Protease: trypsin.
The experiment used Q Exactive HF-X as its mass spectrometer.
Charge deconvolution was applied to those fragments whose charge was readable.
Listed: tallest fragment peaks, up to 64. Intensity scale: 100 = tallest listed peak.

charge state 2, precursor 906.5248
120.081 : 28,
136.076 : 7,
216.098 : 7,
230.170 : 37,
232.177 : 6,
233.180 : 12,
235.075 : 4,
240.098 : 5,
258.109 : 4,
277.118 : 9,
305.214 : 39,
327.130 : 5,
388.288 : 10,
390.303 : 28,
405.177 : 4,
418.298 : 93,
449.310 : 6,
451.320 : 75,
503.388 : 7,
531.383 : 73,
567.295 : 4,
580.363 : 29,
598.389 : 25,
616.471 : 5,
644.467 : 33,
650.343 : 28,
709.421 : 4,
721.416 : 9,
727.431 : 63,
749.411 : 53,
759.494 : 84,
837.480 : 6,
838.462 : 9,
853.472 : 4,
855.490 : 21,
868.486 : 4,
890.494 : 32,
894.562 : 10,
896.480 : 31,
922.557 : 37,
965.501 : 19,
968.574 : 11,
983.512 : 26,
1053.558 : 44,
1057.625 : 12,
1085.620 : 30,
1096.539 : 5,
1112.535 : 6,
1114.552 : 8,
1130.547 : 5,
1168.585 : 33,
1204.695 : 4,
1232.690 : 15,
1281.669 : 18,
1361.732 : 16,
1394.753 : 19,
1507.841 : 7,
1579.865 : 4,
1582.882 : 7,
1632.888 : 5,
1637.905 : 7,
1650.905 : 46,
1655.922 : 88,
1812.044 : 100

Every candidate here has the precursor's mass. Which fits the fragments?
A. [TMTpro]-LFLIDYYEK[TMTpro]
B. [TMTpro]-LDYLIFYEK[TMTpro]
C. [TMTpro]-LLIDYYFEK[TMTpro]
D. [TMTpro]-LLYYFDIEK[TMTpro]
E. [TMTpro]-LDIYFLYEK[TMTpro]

Selected: C, [TMTpro]-LLIDYYFEK[TMTpro]. Tally of matched b and y ions: 6 for A, 8 for B, 16 for C, 8 for D and 6 for E.

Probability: 0.99
Annotation:
immonium F: 120.081
immonium Y: 136.076
int FE: 277.118
tag ion: 305.214
a1: 390.303
b1: 418.298
y1: 451.320
a2: 503.388
b2: 531.383
y2: 580.363
a3: 616.471
b3: 644.467
y3-H2O: 709.421
y3: 727.431
b4: 759.494
y4: 890.494
a5: 894.562
b5: 922.557
y5: 1053.558
a6: 1057.625
b6: 1085.620
y6: 1168.585
a7: 1204.695
b7: 1232.690
y7: 1281.669
b8: 1361.732
y8: 1394.753
p: 1812.044